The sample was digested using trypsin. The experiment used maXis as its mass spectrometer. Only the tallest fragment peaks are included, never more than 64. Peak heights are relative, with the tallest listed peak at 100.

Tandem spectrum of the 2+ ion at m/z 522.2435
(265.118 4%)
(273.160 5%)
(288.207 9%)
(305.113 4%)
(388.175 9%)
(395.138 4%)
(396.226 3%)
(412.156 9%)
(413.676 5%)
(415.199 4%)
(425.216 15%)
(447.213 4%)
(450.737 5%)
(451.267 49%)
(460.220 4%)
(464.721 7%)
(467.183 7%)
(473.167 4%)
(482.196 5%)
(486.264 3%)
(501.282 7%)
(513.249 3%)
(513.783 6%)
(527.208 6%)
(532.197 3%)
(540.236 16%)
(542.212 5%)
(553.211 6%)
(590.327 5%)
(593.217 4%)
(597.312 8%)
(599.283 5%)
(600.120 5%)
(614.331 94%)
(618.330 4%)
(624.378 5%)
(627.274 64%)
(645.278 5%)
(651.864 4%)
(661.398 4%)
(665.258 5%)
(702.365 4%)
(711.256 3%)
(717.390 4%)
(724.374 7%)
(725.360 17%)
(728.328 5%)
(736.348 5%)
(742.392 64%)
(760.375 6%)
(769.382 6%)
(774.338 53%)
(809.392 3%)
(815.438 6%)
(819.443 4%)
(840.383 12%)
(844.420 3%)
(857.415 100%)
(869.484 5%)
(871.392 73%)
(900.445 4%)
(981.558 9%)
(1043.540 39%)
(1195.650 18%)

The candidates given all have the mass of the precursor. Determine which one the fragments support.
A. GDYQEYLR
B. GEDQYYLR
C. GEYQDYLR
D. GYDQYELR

B = GEDQYYLR.

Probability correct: 99%
Identified fragments:
288.207,y2 +LR
451.267,y3 +Y
614.331,y4 +Y
742.392,y5 +Q
857.415,y6 +D
593.217,b5
597.312,y4-NH3
725.360,y5-NH3
840.383,y6-NH3